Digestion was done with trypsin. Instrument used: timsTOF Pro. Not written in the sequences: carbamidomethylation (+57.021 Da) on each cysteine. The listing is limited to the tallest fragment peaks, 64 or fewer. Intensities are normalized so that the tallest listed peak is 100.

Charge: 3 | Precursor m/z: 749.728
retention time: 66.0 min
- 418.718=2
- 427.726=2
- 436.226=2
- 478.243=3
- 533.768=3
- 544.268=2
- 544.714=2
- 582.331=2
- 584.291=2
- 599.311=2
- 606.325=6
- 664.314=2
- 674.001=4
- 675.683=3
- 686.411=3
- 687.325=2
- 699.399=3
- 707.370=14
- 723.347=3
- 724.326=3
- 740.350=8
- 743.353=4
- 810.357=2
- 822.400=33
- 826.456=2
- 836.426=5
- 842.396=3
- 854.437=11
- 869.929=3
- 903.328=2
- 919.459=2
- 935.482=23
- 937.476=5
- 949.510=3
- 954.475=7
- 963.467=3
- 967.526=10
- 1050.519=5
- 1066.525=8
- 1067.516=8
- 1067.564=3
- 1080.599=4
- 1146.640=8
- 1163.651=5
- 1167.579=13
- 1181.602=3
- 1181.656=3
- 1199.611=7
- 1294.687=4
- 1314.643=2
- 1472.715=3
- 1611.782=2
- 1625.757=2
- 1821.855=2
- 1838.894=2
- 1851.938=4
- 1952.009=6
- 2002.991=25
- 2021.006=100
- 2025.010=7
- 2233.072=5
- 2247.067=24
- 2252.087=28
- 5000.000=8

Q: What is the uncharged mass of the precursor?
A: Neutral mass: 2246.162 Da; formula: (m/z − 1.00728) × 3.

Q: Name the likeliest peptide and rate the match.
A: IIPNKADNTLTMIDTGIGMTK
Assignment confidence: high, 99%

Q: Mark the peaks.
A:
ion	m/z
y4	436.226
y10 2+	533.768
b11-H2O 2+	582.331
y11 2+	584.291
y6	606.325
y7	707.370
y8	822.400
y9	935.482
b9-H2O	949.510
b9	967.526
y10	1066.525
y20 2+	1067.564
b10	1080.599
b11-H2O	1163.651
y11	1167.579
b11	1181.656
b12-H2O	1294.687
b18-NH3	1851.938
y19-H2O	2002.991
y19	2021.006

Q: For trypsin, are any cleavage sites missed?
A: 1 found, after K5.

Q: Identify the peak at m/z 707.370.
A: m/z 707.370 is identified as y7, representing the last 7 residues (TGIGMTK), charge 1+.

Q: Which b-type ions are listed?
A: b9, b10 and b11.

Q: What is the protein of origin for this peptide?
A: Hsp82 (B3G402), residues 75 to 95; it is shared, with other genes numbering 3.